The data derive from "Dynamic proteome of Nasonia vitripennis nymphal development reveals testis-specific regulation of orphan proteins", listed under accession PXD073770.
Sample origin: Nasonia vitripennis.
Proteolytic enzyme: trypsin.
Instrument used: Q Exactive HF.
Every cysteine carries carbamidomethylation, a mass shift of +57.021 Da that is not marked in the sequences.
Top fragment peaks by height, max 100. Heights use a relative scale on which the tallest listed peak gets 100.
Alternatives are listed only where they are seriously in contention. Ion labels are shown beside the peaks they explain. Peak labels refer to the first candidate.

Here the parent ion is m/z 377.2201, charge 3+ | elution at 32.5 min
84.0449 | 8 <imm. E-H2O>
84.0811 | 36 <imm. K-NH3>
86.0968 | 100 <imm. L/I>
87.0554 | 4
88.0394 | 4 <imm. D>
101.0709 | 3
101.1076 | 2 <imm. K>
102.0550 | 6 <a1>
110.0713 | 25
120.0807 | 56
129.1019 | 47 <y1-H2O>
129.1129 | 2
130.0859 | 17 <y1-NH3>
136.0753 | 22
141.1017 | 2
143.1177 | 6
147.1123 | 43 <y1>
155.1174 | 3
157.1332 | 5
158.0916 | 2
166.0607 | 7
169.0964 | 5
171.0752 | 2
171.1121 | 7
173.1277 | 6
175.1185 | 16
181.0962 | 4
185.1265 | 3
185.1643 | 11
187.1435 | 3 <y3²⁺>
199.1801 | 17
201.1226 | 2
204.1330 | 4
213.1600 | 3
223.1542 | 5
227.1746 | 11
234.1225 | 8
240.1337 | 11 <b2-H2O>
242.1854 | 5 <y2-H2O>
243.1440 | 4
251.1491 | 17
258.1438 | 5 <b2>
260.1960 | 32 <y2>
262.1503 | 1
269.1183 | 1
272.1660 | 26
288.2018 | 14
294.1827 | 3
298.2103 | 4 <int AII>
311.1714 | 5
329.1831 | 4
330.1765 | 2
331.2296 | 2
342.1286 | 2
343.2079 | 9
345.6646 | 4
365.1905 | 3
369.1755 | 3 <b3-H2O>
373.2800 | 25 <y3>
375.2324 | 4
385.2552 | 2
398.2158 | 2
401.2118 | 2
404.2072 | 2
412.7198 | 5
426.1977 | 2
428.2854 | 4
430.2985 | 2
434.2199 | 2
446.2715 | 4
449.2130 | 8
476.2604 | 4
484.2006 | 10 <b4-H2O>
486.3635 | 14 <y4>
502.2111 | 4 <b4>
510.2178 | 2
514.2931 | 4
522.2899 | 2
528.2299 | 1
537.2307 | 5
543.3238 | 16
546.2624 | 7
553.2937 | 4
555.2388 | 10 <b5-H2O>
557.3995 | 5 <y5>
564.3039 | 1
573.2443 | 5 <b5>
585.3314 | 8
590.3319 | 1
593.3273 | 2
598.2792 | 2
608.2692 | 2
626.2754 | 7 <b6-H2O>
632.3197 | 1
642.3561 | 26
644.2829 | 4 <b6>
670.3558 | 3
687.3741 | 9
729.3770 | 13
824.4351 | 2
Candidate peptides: {"EKEDAAIILK": "very high"}
Mods: none
Molecular formula: C50H88N12O17
Precursor mass error: -0.5 ppm
Explained intensity: 46%
Neutral mass: 1128.638 Da